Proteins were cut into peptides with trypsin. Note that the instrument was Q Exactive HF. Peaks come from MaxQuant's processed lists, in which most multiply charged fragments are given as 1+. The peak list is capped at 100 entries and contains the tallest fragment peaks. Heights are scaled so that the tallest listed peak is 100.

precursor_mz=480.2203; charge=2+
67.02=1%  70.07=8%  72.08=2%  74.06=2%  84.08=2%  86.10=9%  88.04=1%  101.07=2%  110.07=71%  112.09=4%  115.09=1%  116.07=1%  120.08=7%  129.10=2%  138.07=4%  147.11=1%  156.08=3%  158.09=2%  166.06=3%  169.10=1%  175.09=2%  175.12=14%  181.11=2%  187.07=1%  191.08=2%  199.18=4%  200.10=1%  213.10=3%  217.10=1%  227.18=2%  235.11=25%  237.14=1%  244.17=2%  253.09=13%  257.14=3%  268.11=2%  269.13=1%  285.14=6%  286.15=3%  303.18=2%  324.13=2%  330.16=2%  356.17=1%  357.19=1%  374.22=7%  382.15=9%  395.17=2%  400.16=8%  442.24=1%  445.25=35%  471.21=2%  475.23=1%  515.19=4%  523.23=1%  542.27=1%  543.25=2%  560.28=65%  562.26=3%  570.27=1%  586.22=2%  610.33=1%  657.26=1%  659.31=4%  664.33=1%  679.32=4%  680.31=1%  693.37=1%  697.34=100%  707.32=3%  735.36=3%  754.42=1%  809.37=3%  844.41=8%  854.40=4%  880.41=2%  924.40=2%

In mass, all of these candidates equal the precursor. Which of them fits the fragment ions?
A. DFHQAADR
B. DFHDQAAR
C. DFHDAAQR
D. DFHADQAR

Answer: C, DFHDAAQR. A count of matched b and y ions gives 5 for A, 7 for B, 11 for C and 7 for D.

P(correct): 99%
Annotation: 697.34 [y6], 110.07 [H immonium], 560.28 [y5], 445.25 [y4], 235.11 [a2], 175.12 [y1], 253.09 [int HD], 382.15 [b3-18], 400.16 [b3], 844.41 [y7], 374.22 [y3], 120.08 [F immonium], 285.14 [int FH], 515.19 [b4], 679.32 [y6-18], 112.09 [R-17 immonium], 286.15 [y2-17], 257.14 [int FH-28], 158.09 [y1-17], 101.07 [Q immonium], 543.25 [y5-17], 303.18 [y2], 395.17 [int HDAA], 471.21 [prec-18^2], 324.13 [int HDA], 586.22 [b5], 680.31 [y6-17], 200.10 [int AQ], 357.19 [y3-17], 657.26 [b6], 542.27 [y5-18], 88.04 [a1], 187.07 [int DA]